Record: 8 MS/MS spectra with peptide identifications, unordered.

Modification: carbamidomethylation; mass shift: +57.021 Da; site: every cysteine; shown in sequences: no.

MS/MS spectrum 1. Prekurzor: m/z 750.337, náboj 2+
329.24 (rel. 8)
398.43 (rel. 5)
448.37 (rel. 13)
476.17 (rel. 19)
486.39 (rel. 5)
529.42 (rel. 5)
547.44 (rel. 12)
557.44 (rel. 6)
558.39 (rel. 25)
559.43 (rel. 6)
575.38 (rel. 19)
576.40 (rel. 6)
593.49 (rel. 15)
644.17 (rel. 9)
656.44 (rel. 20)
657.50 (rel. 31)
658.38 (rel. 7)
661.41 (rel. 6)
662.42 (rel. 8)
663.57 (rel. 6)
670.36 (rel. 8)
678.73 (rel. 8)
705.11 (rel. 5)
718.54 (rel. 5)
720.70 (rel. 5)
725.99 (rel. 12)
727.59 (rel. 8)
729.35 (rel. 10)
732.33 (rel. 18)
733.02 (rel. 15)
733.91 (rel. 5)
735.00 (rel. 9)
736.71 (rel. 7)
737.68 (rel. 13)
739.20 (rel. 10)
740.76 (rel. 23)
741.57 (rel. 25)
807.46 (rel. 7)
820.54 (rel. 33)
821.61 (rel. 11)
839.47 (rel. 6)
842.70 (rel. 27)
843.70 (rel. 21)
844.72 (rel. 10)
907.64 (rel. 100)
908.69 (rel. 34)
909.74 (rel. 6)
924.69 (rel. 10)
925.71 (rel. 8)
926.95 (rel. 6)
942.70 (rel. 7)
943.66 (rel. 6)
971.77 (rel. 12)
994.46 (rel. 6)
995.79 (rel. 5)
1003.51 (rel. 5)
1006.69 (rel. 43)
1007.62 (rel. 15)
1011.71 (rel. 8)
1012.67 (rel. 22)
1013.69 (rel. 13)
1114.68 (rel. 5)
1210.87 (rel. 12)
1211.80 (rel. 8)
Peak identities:
398.43 y4
558.39 y5 +C
657.50 y6 +V
820.54 y7 +Y
907.64 y8 +S
1006.69 y9 +V
1210.87 y11 +GF
593.49 b5
942.70 b8 +SYV
329.24 b3-H2O
575.38 b5-H2O
662.42 b6-H2O
741.57 precursor-H2O++
559.43 y5 M+1
658.38 y6 M+1
821.61 y7 M+1
908.69 y8 M+1
1007.62 y9 M+1
1211.80 y11 M+1
Top hit: ECGFVSYVCPGPK
Confidence in the match: confident, 99%
Molecular formula: C66H98N16O20S2

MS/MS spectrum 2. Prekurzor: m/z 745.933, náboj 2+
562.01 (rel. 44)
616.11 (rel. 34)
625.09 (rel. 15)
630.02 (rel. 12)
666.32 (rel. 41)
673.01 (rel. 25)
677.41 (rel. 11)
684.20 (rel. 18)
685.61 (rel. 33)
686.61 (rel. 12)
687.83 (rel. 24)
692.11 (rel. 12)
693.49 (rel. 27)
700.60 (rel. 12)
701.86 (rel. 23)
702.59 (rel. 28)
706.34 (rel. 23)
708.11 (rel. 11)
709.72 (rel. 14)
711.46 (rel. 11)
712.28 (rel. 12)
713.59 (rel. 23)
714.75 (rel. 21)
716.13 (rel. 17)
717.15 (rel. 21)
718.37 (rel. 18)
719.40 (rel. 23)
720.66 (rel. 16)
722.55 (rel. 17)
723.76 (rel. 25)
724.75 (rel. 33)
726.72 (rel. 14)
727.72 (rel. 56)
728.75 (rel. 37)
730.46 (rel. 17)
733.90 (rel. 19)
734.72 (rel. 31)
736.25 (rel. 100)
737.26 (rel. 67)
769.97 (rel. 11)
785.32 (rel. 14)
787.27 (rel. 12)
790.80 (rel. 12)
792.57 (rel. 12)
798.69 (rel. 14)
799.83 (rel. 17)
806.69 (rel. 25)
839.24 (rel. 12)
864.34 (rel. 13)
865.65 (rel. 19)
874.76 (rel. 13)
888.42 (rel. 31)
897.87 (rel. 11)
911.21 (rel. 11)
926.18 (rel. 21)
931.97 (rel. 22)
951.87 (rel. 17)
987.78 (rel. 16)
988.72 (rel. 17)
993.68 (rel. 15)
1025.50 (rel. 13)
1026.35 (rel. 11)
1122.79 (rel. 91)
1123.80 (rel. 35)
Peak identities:
685.61 y7
798.69 y8 +I
1025.50 y10 +QV
1122.79 y11 +P
562.01 y11++
693.49 b7
806.69 b8 +I
686.61 y7 M+1
1123.80 y11 M+1
Top hit: GVLVPQVIPGSPAEK
Confidence in the match: probable, 90%
Molecular formula: C68H115N17O20

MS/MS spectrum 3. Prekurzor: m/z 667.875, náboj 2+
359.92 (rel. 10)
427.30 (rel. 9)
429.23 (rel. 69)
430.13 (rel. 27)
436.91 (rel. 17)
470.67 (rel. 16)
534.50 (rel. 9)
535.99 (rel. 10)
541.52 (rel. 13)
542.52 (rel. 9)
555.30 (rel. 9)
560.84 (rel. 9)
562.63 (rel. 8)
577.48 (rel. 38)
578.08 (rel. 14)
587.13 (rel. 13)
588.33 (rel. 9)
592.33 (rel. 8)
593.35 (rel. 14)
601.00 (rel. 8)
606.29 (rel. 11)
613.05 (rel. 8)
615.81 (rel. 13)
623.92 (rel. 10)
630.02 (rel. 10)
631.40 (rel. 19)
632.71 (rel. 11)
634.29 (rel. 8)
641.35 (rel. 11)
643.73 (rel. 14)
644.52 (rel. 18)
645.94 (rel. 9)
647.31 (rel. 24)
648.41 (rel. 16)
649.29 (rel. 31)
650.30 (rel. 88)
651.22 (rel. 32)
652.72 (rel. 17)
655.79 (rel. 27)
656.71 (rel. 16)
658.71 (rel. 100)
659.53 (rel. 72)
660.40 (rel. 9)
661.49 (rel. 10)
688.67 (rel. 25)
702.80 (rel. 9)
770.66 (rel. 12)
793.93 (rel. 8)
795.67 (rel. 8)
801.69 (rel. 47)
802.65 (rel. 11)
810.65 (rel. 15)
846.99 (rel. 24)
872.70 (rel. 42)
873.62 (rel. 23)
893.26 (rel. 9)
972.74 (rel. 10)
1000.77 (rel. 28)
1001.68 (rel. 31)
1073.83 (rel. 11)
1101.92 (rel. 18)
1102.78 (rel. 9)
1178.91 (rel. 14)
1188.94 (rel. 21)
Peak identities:
534.50 y5
1178.91 y11
541.52 b5
688.67 b6 +F
801.69 b7 +L
872.70 b8 +A
1000.77 b9 +Q
1101.92 b10 +T
1188.94 b11 +S
658.71 precursor-H2O++
802.65 b7 M+1
873.62 b8 M+1
1102.78 b10 M+1
Top hit: RELAAFLAQTSK
Confidence in the match: confident, 99%
Molecular formula: C59H99N17O18

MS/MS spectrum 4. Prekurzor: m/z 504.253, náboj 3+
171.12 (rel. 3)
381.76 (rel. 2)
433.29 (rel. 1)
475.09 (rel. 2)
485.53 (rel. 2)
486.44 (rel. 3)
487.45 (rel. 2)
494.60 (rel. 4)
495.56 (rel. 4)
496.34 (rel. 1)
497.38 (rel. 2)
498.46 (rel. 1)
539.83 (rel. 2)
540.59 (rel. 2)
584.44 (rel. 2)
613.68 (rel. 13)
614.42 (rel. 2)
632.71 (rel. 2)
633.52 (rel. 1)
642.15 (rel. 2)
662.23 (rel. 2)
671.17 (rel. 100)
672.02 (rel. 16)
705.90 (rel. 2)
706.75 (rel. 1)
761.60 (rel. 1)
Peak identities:
539.83 y9++
613.68 y10++ +F
671.17 y11++ +D
171.12 b2 +GL
486.44 y4-NH3
Top hit: GLDFEGLM(ox)EDLKK
Confidence in the match: probable, 90%
Molecular formula: C66H107N15O23S

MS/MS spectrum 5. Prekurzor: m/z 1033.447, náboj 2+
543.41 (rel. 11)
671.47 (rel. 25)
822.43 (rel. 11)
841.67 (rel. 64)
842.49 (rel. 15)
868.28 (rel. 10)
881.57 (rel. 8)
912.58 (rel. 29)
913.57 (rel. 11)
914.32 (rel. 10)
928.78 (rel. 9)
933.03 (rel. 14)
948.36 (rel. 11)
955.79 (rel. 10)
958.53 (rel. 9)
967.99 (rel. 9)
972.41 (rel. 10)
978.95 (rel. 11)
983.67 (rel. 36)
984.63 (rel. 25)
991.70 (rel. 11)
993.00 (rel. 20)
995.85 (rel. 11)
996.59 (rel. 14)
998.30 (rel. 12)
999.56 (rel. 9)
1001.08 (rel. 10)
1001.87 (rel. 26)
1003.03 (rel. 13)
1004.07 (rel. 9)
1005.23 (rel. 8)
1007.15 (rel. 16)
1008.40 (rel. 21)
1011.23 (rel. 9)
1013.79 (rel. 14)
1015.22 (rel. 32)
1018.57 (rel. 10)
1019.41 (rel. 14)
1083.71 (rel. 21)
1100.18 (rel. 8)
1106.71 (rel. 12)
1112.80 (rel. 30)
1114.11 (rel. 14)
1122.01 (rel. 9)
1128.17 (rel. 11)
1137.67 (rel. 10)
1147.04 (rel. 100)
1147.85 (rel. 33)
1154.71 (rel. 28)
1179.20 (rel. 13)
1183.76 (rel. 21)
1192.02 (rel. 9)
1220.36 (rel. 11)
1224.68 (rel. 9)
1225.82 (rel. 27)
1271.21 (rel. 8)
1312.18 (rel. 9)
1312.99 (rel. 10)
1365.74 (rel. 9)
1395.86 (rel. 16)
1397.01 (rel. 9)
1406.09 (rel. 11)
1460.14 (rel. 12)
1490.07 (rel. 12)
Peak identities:
671.47 y5
841.67 y7 +GL
912.58 y8 +A
983.67 y9 +A
1112.80 y10 +E
1183.76 y11 +A
1083.71 b10
1154.71 b11 +A
1225.82 b12 +A
1395.86 b14 +GL
842.49 y7 M+1
913.57 y8 M+1
984.63 y9 M+1
1397.01 b14 M+1
Top hit: GIDSSM(ox)FEAEAAGLDAM(ox)YR
Confidence in the match: confident, 99%
Molecular formula: C86H132N22O33S2

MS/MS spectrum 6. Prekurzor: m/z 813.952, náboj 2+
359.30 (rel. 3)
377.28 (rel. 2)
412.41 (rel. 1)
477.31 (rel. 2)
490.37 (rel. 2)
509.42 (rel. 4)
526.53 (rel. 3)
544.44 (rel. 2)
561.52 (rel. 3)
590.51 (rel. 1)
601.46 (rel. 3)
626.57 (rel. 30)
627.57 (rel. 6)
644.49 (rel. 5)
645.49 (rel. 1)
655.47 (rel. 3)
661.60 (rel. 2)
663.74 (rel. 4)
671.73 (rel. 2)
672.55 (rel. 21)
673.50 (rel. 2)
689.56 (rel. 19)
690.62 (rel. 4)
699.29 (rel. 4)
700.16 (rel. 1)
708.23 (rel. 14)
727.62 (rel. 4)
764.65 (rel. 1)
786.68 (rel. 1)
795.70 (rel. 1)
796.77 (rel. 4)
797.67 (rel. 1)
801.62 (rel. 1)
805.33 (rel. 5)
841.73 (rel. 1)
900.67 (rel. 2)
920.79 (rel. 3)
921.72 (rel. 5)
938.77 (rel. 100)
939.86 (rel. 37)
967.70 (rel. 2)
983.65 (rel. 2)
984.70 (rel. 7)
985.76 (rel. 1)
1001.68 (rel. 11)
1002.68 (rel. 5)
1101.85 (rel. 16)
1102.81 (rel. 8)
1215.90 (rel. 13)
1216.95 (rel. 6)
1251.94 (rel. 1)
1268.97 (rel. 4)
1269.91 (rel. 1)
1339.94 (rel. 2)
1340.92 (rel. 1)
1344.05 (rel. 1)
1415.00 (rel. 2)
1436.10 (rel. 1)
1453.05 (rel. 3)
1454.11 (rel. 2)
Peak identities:
359.30 y3 +AIR
626.57 y6 +PGL
727.62 y7 +T
938.77 y9 +PN
1101.85 y10 +Y
1215.90 y11 +N
708.23 y13++ +AQ
412.41 b4
526.53 b5 +N
689.56 b6 +Y
900.67 b8 +PN
1001.68 b9 +T
1268.97 b12 +PGL
1339.94 b13 +A
1453.05 b14 +I
920.79 y9-H2O
921.72 y9-NH3
509.42 b5-NH3
672.55 b6-NH3
983.65 b9-H2O
984.70 b9-NH3
661.60 a6
805.33 precursor-H2O++
627.57 y6 M+1
673.50 b6-NH3 M+1
690.62 b6 M+1
939.86 y9 M+1
985.76 b9-NH3 M+1
1002.68 b9 M+1
1102.81 y10 M+1
1216.95 y11 M+1
1269.91 b12 M+1
1340.92 b13 M+1
1454.11 b14 M+1
Top hit: VLAQNYPNTPGLAIR
Confidence in the match: confident, 99%
Molecular formula: C73H119N21O21

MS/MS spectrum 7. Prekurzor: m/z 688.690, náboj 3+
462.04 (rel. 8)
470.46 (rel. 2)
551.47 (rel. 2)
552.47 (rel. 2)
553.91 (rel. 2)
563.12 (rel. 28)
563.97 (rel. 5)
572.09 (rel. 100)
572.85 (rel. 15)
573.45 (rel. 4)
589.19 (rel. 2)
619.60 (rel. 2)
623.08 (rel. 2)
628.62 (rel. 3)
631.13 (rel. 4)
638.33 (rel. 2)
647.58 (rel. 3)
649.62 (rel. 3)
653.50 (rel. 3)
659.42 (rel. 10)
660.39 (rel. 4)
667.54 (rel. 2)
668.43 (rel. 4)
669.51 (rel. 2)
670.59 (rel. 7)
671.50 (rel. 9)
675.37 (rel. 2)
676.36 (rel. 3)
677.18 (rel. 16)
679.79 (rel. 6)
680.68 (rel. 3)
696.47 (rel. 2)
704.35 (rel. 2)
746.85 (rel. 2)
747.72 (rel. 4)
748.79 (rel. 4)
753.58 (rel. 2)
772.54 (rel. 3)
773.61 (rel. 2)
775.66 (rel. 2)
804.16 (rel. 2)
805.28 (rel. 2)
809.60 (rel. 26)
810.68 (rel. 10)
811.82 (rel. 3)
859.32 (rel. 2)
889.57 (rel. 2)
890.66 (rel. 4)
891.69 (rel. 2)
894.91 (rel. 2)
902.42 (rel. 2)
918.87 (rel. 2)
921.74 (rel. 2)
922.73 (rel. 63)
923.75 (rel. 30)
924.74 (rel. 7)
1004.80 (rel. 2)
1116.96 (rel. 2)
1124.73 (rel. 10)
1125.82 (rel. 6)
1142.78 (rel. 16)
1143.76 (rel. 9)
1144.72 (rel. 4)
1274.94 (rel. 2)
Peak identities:
659.42 y5
772.54 y6 +L
1142.78 y10
572.09 y10++
628.62 y11++ +I
809.60 b8
922.73 b9 +I
462.04 b9++
1124.73 y10-H2O
563.12 y10-H2O++
660.39 y5 M+1
810.68 b8 M+1
923.75 b9 M+1
1125.82 y10-H2O M+1
1143.76 y10 M+1
Top hit: APIGVEEIIPDGTLSYFDK
Confidence in the match: probable, 90%
Molecular formula: C95H146N20O31

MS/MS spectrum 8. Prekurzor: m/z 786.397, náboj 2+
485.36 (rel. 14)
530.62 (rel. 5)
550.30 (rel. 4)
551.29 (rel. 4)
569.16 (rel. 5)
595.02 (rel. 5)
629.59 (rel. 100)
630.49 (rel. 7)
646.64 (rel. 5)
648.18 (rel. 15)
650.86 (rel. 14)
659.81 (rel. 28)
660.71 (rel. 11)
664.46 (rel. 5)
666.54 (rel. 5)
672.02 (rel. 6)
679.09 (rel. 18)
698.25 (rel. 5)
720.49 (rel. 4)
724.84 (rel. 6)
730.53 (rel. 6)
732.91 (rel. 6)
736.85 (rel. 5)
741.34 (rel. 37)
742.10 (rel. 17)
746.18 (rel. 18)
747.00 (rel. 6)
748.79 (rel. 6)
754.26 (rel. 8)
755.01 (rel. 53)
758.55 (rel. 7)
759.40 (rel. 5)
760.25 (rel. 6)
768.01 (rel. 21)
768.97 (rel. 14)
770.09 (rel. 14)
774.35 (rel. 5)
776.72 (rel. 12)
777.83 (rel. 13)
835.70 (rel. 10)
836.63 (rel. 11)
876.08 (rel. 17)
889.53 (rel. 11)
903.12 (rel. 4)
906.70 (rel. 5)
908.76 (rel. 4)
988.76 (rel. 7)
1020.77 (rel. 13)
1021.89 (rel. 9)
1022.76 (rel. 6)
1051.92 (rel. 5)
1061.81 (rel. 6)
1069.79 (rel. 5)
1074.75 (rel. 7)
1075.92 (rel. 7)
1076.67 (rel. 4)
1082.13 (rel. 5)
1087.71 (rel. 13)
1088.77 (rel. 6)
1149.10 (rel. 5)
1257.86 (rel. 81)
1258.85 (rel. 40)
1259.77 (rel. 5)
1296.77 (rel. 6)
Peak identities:
485.36 y5
889.53 y9
1257.86 y13
629.59 y13++
679.09 y14++ +V
1087.71 b11
666.54 b7-NH3
1088.77 b11 M+1
1258.85 y13 M+1
Top hit: NTVPGDVSAM(ox)VPGGVR
Confidence in the match: probable, 90%
Molecular formula: C65H110N20O23S

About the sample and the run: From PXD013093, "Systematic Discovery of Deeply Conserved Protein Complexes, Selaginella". Taxonomy: Selaginella moellendorffii. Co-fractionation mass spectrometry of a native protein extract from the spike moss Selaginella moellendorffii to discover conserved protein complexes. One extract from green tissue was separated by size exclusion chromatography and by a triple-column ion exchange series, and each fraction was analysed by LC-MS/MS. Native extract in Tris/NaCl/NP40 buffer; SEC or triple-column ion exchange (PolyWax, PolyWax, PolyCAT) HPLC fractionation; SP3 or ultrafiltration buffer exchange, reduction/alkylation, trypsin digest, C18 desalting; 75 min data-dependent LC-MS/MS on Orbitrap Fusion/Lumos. Enzymatic digestion was performed using trypsin. The mass spectrometer used for acquisition was Orbitrap Fusion Lumos. Low-resolution MS/MS; allow 0.5 m/z on fragment masses.